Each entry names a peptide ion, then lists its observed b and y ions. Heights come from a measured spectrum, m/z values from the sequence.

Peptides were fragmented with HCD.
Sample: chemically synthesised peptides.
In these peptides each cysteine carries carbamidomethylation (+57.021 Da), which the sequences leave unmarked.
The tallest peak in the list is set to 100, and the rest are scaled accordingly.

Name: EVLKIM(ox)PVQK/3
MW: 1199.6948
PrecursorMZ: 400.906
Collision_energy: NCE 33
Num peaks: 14
138.089 11 y2^2+
147.113 55 y1
229.118 3 b2
236.150 5 y4^2+
275.171 38 y2
342.202 4 b3
366.210 2 y6^2+
374.240 17 y3
430.257 28 y7^2+
471.293 100 y4
486.799 11 y8^2+
536.333 2 y9^2+
618.328 16 y5
731.412 28 y6

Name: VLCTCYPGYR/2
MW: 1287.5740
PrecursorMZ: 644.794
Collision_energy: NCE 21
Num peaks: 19
175.119 4 y1
213.160 23 b2
338.182 1 y2
373.190 22 b3
395.204 3 y3
458.703 1 y7^2+
474.238 5 b4
492.257 31 y4
538.718 100 y8^2+
595.260 19 y9^2+
634.269 5 b5
655.320 17 y5
797.332 8 b6
815.350 21 y6
894.385 1 b7
916.398 37 y7
1076.429 45 y8
1114.470 1 b9
1189.513 1 y9

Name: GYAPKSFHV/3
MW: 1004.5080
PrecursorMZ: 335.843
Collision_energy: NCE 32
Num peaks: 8
118.086 32 y1
255.145 89 y2
357.700 100 y6^2+
393.219 19 y7^2+
402.214 20 y3
489.246 50 y4
617.341 71 y5
714.393 17 y6

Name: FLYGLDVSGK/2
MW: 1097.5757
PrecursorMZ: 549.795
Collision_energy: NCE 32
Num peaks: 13
147.113 7 y1
204.134 5 y2
261.160 24 b2
291.166 17 y3
390.235 12 y4
419.719 3 y8^2+
424.223 1 b3
481.245 1 b4
505.262 9 y5
618.346 7 y6
675.367 32 y7
838.430 100 y8
951.515 10 y9

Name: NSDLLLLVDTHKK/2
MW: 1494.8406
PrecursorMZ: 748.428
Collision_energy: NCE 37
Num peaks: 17
147.113 8 y1
202.082 100 b2
275.208 17 y2
317.109 95 b3
412.267 28 y3
430.193 50 b4
513.314 39 y4
543.277 19 b5
611.327 6 b11^2+
628.341 25 y5
656.361 8 b6
727.410 40 y6
840.494 61 y7
953.578 70 y8
1066.662 34 y9
1179.746 9 y10
1294.773 7 y11

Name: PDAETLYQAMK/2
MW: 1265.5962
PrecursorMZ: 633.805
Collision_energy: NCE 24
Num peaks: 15
147.113 51 y1
213.087 100 b2
278.153 23 y2
284.124 66 b3
349.190 26 y3
413.167 58 b4
477.249 28 y4
492.247 11 y8^2+
514.214 23 b5
640.312 85 y5
753.396 71 y6
854.444 90 y7
983.487 44 y8
1054.524 87 y9
1169.551 65 y10

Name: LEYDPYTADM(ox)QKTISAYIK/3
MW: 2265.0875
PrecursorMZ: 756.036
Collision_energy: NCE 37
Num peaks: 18
147.113 40 y1
243.134 100 b2
260.197 35 y2
423.260 15 y3
494.297 8 y4
581.329 22 y5
599.829 5 y10^2+
692.861 5 y12^2+
694.413 10 y6
743.385 11 y13^2+
795.461 20 y7
824.916 5 y14^2+
873.443 13 y15^2+
923.556 11 y8
1051.615 5 y9
1198.650 5 y10
1313.677 5 y11
1485.762 5 y13